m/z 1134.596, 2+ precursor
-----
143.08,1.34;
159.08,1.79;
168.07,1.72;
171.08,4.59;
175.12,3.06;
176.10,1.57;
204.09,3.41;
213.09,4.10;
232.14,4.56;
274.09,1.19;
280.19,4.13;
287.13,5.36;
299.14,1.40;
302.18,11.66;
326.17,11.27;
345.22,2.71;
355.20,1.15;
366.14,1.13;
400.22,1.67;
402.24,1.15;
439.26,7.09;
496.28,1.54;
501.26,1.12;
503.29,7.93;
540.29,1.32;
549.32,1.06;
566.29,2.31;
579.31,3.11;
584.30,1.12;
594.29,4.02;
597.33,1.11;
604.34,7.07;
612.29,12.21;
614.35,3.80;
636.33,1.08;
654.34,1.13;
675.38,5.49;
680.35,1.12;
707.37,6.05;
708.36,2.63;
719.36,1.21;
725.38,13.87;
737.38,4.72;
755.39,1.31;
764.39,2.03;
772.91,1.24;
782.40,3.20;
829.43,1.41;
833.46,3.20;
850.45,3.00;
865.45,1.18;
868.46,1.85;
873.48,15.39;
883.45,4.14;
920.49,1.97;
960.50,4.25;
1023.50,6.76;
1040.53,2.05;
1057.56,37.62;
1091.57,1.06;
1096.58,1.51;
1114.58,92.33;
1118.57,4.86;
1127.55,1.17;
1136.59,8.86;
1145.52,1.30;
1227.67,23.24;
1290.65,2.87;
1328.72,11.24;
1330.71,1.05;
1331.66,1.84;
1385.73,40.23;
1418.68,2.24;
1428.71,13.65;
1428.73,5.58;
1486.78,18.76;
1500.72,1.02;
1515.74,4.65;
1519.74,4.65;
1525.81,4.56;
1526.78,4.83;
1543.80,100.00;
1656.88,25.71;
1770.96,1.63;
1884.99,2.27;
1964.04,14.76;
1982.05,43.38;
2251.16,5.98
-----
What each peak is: 175.12 y1; 232.14 y2; 345.22 y3; 503.29 y5; 604.34 y6; 675.38 y7; 873.48 y9; 960.50 y10; 1057.56 y11; 1114.58 y12; 1227.67 y13; 1328.72 y14; 1385.73 y15; 1486.78 y16; 1543.80 y17; 1656.88 y18; 1884.99 y20; 1982.05 y21; 159.08 b2; 287.13 b3; 612.29 b6; 725.38 b7; 782.40 b8; 883.45 b9; 1040.53 y11-NH3; 1096.58 y12-H2O; 1525.81 y17-H2O; 1526.78 y17-NH3; 1964.04 y21-H2O; 594.29 b6-H2O; 707.37 b7-H2O; 708.36 b7-NH3; 764.39 b8-H2O; 865.45 b9-H2O; 1023.50 b11-H2O; 1136.59 b12-H2O; 1290.65 b14-H2O; 584.30 a6; 213.09 int(PD); 326.17 int(PDL); 355.20 int(LGPS); 439.26 int(PDLL); 496.28 int(PDLLG); 597.33 int(PDLLGT)
Leading candidate: TGQPDLLGTGTLGPSPTATGTLGR (99%)
Modified residues: none | Cleavages seen: 19 of 23 | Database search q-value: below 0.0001 | Protein match: Protein eva-1 homolog B (EVA1B, Q9NVM1) | Protein positions: 138-161 | Precursor neutral mass: 2267.177 Da | Stretches of unproven order: T1-G2, D5-L6, P16-T17, G20-T21

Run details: This one is from Homo sapiens. Recorded for this sample: material: kidney glomeruli (laser-microdissected, FFPE biopsy); clinical group: membranous nephropathy. Proteins were subjected to digestion with trypsin. Data were collected on Q Exactive.